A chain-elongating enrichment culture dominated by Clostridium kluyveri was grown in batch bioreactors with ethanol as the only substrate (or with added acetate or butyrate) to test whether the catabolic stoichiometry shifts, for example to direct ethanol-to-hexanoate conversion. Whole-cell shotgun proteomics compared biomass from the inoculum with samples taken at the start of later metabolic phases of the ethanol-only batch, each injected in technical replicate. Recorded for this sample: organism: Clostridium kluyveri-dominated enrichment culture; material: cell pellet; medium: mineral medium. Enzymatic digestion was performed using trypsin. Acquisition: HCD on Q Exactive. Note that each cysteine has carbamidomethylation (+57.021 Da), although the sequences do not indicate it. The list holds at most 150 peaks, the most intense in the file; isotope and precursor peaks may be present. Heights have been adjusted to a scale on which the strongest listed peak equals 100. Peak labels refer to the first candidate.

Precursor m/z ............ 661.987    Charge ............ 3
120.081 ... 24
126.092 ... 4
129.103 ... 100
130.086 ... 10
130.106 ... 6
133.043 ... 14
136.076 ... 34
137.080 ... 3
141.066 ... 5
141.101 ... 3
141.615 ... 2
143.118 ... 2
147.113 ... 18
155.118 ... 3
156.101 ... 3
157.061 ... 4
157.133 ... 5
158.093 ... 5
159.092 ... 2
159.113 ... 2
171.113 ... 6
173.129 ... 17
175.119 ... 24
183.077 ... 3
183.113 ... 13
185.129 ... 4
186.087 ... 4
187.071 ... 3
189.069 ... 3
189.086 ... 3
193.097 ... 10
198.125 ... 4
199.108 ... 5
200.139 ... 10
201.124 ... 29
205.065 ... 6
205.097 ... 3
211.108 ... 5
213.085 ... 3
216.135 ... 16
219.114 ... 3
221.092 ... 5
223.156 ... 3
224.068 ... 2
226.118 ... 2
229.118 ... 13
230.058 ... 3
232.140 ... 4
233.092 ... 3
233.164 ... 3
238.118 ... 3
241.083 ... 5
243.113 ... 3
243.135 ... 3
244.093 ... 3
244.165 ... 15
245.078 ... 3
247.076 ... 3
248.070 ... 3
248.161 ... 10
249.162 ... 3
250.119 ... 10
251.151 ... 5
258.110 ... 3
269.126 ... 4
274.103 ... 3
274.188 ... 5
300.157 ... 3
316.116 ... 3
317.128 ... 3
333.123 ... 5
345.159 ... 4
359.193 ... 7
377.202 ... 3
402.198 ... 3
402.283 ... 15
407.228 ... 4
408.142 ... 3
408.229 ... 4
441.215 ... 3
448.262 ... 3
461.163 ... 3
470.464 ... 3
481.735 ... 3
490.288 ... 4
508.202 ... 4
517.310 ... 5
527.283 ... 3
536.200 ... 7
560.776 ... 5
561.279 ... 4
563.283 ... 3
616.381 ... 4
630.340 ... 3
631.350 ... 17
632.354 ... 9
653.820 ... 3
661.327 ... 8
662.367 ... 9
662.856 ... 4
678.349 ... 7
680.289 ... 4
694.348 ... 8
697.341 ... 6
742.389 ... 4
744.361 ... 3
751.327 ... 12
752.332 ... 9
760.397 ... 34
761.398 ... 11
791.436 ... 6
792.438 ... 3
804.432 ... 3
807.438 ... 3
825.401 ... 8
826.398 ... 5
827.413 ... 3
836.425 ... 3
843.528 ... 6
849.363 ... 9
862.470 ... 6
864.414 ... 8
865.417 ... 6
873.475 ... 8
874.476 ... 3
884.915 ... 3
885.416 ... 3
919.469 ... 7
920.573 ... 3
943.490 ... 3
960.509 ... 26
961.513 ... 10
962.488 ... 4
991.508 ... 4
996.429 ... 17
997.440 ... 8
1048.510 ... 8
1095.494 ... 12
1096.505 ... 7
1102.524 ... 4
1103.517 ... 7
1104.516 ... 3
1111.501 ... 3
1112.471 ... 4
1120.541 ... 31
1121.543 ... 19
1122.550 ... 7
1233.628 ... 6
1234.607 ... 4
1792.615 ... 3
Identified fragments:
C(cam) immonium	133.043
Y immonium	136.076
Y immonium 13C	137.080
y1-NH3	158.093
y1	175.119
b2-H2O	198.125
b2-NH3	199.108
b2	216.135
y2	274.188
internal DAI	300.157
internal EDA	316.116
internal AIC	345.159
y3	402.283
internal YED	408.142
y4	517.310
y9++	560.776
y9++ 13C	561.279
y5	631.350
y5 13C	632.354
b6	680.289
y6-H2O	742.389
b7	751.327
b7 13C	752.332
y6	760.397
y6 13C	761.398
b8	864.414
b8 13C	865.417
y7	873.475
y7 13C	874.476
y15++	884.915
y15++ 13C	885.416
y8-NH3	943.490
y8	960.509
y8 13C	961.513
y9-H2O	1102.524
y9-NH3	1103.517
y9-NH3 13C	1104.516
y9	1120.541
y9 13C	1121.543
y9 13C2	1122.550
y10	1233.628
Possible identities: {"SKGYEDAICSIENDKVR": "almost certain"}
Modifications: only the fixed ones | Calculated mass: 1982.9368 Da | Explained intensity: 37% | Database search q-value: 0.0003 | Residues whose order the peaks leave open: S1-K2, G3-D6